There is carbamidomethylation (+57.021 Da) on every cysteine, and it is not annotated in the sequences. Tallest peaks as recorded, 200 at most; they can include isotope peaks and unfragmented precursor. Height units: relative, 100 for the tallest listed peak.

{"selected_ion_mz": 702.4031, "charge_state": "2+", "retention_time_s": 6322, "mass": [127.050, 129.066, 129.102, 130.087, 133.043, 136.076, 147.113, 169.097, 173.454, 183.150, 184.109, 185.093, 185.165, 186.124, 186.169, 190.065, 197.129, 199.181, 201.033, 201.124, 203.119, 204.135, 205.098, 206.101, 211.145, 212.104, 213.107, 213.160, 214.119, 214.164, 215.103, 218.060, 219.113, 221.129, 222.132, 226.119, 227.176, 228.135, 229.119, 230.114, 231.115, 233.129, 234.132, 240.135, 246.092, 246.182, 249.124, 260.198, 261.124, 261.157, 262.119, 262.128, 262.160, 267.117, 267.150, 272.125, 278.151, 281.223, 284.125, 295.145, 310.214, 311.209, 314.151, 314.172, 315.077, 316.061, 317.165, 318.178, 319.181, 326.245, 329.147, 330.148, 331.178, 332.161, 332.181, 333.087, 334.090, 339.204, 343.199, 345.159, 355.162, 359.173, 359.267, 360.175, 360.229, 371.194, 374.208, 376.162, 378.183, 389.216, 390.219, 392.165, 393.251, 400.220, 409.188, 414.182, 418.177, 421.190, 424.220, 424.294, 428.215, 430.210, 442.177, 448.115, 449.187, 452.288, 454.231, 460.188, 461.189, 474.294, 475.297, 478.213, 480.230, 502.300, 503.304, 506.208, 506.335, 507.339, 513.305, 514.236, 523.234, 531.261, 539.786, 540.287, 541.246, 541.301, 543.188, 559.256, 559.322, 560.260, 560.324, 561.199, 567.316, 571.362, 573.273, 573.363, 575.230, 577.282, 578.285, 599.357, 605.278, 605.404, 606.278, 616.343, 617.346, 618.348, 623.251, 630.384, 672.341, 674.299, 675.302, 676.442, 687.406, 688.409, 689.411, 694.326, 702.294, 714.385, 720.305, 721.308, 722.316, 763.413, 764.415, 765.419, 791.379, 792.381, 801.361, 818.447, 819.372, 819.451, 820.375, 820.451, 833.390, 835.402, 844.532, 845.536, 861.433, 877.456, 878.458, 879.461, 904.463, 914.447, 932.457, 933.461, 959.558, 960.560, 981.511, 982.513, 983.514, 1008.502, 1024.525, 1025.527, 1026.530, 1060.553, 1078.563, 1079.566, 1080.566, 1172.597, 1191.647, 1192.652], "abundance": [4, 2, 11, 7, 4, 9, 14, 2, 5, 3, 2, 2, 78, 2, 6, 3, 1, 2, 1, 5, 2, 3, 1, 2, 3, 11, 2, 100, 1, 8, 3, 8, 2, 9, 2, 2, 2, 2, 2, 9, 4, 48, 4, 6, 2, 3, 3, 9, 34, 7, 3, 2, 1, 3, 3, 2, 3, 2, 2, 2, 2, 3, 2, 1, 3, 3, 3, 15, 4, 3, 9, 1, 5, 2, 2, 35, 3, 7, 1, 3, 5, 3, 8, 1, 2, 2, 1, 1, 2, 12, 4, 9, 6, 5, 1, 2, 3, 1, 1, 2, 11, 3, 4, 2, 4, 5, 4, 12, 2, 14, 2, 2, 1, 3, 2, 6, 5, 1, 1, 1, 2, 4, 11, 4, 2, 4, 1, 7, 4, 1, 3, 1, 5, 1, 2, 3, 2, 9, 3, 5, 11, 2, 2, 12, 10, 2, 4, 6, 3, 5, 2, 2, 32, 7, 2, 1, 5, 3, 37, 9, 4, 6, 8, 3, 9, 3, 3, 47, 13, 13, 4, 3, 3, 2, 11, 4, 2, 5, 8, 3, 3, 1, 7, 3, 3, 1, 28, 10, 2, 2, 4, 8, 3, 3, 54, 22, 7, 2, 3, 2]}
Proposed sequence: VLIPYMGGVDVIK, 99%
Modifications: none | Elemental formula: C66H110N14O17S | Calculated mass: 1402.7894 Da | Mass error: +1.6 ppm | Share of listed intensity explained: 53% | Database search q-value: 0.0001 | Residues whose order the peaks leave open: V1-L2
Marked peaks: 147.113 = y1 | 260.198 = y2 | 359.267 = y3 | 474.294 = y4 | 573.363 = y5 | 630.384 = y6 | 687.406 = y7 | 818.447 = y8 | 981.511 = y9 | 1078.563 = y10 | 539.786 = y10 2+ | 1191.647 = y11 | 213.160 = b2 | 326.245 = b3 | 129.102 = y1-H2O | 130.087 = y1-NH3 | 1060.553 = y10-H2O | 185.165 = a2 | 183.150 = int. IP-CO | 199.181 = int. LI-CO | 211.145 = int. IP | 214.119 = int. GGV | 215.103 = int. VD | 227.176 = int. LI | 233.129 = int. PY-CO | 246.092 = int. MGG | 261.124 = int. PY | 272.125 = int. GVD | 314.172 = int. VDV | 329.147 = int. GGVD | 345.159 = int. MGGV | 371.194 = int. GVDV | 374.208 = int. IPY | 392.165 = int. PYM | 449.187 = int. PYMG | 506.208 = int. PYMGG | 605.278 = int. PYMGGV | 136.076 = immonium Y | 186.169 = a2 iso1 | 214.164 = b2 iso1 | 234.132 = int. PY-CO iso1 | 262.128 = int. PY iso1 | 330.148 = int. GGVD iso1 | 475.297 = y4 iso1 | 540.287 = y10 2+ iso1 | 606.278 = int. PYMGGV iso1 | 688.409 = y7 iso1 | 689.411 = y7 iso2 | 819.451 = y8 iso1 | 820.451 = y8 iso2 | 982.513 = y9 iso1 | 983.514 = y9 iso2 | 1079.566 = y10 iso1 | 1080.566 = y10 iso2 | 1192.652 = y11 iso1
Another precursor seems to contribute: CGDIDPAAVLFVK [z=2] - 218.060 = b2 | 246.182 = y2 | 333.087 = b3 | 393.251 = y3 | 506.335 = y4 | 561.199 = b5 | 605.404 = y5 | 676.442 = y6 | 844.532 = y8 | 959.558 = y9

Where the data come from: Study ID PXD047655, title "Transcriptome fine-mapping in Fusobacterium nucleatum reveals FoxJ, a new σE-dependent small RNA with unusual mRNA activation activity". The analysed material came from Fusobacterium nucleatum subsp. nucleatum ATCC 23726. Sample conditions: strain: ATCC 23726; material: cells; genome: NZ_CP028109.1. Proteins were proteolysed with trypsin. The instrument was Orbitrap Fusion, and the fragmentation method was HCD.